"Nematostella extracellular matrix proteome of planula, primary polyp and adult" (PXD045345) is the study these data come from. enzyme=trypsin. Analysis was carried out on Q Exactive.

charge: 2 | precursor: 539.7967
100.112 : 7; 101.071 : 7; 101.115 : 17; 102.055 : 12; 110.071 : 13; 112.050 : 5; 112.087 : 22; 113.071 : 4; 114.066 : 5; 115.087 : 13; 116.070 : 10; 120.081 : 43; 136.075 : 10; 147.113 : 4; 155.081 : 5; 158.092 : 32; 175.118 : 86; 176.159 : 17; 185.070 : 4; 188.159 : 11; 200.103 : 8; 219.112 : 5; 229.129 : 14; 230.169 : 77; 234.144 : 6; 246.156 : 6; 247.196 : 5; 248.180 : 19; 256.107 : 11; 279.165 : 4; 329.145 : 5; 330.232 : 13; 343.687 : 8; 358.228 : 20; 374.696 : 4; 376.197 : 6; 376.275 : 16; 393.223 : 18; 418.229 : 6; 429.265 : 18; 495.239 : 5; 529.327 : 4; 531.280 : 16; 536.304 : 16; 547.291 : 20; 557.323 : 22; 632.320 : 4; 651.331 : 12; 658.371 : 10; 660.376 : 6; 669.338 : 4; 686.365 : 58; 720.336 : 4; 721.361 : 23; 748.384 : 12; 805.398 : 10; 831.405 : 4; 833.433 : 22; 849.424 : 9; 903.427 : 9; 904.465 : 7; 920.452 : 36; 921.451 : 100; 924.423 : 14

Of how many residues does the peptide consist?
Number of residues: 7.

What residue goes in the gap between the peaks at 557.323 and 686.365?
The two peaks differ by 129.042; this matches glutamate (E), residue mass 129.043.

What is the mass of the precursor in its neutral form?
1077.579 Da = 2 × (m/z − 1.00728).

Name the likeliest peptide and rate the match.
1. (+229.16)-QAQEFAR: near certain

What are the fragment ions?
175.118: y1 | 230.169: intact tag | 686.365: b4 | 120.081: immonium F | 158.092: y1-NH3 | 721.361: y6 | 833.433: b5 | 557.323: b3 | 112.087: immonium R-NH3 | 358.228: b1 | 429.265: b2 | 393.223: y3 | 531.280: precursor-NH3++ | 229.129: y2-NH3 | 330.232: a1 | 102.055: immonium E | 658.371: a4 | 200.103: internal AQ | 904.465: b6 | 101.071: immonium Q | 376.197: y3-NH3 | 246.156: y2 | 219.112: internal FA | 329.145: internal AQE | 632.320: y5-H2O | 669.338: b4-NH3 | 529.327: a3

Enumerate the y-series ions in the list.
y1, y2, y3 and y6.